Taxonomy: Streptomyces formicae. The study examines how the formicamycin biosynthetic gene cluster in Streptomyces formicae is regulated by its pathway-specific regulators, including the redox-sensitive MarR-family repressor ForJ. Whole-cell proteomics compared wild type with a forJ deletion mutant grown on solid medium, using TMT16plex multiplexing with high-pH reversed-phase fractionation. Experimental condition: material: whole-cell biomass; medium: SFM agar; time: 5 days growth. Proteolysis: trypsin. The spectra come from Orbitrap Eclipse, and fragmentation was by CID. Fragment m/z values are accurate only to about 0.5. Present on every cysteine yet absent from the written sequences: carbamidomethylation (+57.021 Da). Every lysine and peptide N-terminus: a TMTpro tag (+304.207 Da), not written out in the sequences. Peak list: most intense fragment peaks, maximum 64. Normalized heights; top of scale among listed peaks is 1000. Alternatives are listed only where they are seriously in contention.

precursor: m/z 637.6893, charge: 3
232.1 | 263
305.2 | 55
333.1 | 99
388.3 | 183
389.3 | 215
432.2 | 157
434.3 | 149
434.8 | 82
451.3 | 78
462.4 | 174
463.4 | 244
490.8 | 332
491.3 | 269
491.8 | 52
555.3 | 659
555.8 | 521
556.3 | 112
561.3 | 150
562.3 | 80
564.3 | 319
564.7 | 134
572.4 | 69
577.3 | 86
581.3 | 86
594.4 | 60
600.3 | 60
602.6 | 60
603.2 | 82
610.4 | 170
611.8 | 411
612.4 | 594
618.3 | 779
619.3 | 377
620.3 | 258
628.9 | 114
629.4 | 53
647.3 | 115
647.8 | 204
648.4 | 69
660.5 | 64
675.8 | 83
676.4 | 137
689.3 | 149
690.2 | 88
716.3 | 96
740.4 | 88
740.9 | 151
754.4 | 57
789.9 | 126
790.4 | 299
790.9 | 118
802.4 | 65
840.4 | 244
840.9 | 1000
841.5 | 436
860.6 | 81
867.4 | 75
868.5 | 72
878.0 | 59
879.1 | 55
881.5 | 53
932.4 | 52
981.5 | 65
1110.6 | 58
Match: SYAQLIEIAGEVTGR
Chance of being right: 99%
Lower-ranked matches: -
Elemental formula: C78[13C]7H140N20[15N]2O27
Monoisotopic mass: 1910.0434 Da
Precursor error: +1.4 ppm
Explained intensity: 44%
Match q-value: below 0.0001
Taxon: Streptomyces formicae
Measured neutral mass: 1910.046 Da
Peak assignments:
232.1 | 263 y(2)
305.2 | 55 ?
333.1 | 99 y(3)
388.3 | 183 ?
389.3 | 215 ?
432.2 | 157 y(4)
434.3 | 149 b(5)^2
434.8 | 82 ?
451.3 | 78 ?
462.4 | 174 ?
463.4 | 244 ?
490.8 | 332 b(6)^2
491.3 | 269 ?
491.8 | 52 ?
555.3 | 659 ?
555.8 | 521 b(7)^2
556.3 | 112 ?
561.3 | 150 y(5)
562.3 | 80 ?
564.3 | 319 ?
564.7 | 134 ?
572.4 | 69 ?
577.3 | 86 ?
581.3 | 86 ?
594.4 | 60 ?
600.3 | 60 y(6)-H2O
602.6 | 60 ?
603.2 | 82 ?
610.4 | 170 ?
611.8 | 411 b(8)^2
612.4 | 594 ?
618.3 | 779 y(6)
619.3 | 377 y(6) isotope
620.3 | 258 ?
628.9 | 114 ?
629.4 | 53 ?
647.3 | 115 b(9)^2
647.8 | 204 ?
648.4 | 69 ?
660.5 | 64 ?
675.8 | 83 b(10)^2
676.4 | 137 ?
689.3 | 149 y(7)
690.2 | 88 y(7) isotope
716.3 | 96 ?
740.4 | 88 ?
740.9 | 151 b(11)^2
754.4 | 57 b(4)
789.9 | 126 b(12)^2
790.4 | 299 ?
790.9 | 118 ?
802.4 | 65 y(8)
840.4 | 244 ?
840.9 | 1000 b(13)^2
841.5 | 436 ?
860.6 | 81 ?
867.4 | 75 b(5)
868.5 | 72 ?
878.0 | 59 ?
879.1 | 55 ?
881.5 | 53 ?
932.4 | 52 ?
981.5 | 65 ?
1110.6 | 58 ?